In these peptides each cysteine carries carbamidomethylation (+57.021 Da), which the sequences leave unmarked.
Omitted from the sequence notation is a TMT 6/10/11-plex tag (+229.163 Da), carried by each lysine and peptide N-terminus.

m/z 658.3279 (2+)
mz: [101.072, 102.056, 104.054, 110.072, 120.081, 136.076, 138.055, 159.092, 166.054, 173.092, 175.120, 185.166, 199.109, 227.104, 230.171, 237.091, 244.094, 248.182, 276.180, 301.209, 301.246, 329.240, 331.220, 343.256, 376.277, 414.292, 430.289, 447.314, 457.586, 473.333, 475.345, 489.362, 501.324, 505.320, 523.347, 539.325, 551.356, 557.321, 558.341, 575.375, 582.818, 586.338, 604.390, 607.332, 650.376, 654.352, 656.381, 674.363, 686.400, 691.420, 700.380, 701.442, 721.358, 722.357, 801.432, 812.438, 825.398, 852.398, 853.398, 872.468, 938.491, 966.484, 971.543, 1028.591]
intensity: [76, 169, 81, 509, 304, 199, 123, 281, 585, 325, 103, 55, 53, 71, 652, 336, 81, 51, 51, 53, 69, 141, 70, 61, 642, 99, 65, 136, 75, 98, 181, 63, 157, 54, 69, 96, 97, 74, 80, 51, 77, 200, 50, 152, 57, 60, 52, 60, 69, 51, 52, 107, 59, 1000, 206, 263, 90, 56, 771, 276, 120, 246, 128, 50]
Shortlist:
1) VYDDMILAM[+15.9949]	99%
Modifications: oxidation on M9
Calculated mass: 1314.6403 Da
Precursor mass error: +0.8 ppm
Share of listed intensity explained: 46%
Measured neutral mass: 1314.641 Da
Stretches of unproven order: Y2-D3
What each peak is:
166.054 y(1)
237.091 y(2)
329.240 b(1)
607.332 b(3)
722.357 b(4)
853.398 b(5)
966.484 b(6)
102.056 y(1)-64
173.092 y(2)-64
301.246 a(1)
825.398 a(5)
938.491 a(6)
104.054 Imm-M
136.076 Imm-Y
230.171 cleaved tag

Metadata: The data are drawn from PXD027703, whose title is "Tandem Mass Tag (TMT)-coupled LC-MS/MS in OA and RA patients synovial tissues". The sample derives from Homo sapiens. Sample details: run type: fraction series; material: synovial tissue; mixed groups: rheumatoid arthritis pools and osteoarthritis pools; extract: high pH reversed-phase peptide fraction. For digestion, trypsin was used. Instrument: Q Exactive (fragmentation by HCD).